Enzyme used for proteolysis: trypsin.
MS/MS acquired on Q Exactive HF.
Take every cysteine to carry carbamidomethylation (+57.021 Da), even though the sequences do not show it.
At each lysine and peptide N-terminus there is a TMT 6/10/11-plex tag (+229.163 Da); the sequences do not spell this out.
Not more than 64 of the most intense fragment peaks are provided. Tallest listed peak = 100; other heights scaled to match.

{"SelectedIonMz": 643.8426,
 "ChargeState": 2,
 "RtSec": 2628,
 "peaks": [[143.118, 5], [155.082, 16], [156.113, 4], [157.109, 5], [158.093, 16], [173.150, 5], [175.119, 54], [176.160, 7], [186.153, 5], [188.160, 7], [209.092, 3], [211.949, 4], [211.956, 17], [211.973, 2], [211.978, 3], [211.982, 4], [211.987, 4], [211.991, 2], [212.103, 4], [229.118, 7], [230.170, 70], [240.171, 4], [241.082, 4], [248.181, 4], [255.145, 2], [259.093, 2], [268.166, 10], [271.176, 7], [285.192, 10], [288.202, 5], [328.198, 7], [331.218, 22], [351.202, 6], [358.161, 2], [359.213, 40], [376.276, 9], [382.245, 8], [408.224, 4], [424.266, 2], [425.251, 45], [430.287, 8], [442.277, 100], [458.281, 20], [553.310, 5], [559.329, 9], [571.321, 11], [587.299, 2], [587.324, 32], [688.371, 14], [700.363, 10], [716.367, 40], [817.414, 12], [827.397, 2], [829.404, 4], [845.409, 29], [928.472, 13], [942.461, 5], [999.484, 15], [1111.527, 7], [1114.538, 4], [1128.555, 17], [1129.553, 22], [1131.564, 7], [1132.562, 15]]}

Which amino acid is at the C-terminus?
Arginine, symbol R.

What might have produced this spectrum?
1. EVEEEPGLR (0.99)

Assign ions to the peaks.
int PG 155.082; y1-H2O 157.109; y1-NH3 158.093; y1 175.119; int VE 229.118; whole tag 230.170; int EE-H2O 241.082; int EE 259.093; int PGL 268.166; y2-NH3 271.176; y2 288.202; y3-NH3 328.198; a1 331.218; int VEE 358.161; b1 359.213; y4-H2O 424.266; y4-NH3 425.251; a2 430.287; y4 442.277; b2 458.281; y5-H2O 553.310; a3 559.329; y5 571.321; b3 587.324; a4 688.371; y6 700.363; b4 716.367; a5 817.414; b5-H2O 827.397; y7 829.404; b5 845.409; y8 928.472; b6 942.461; b7 999.484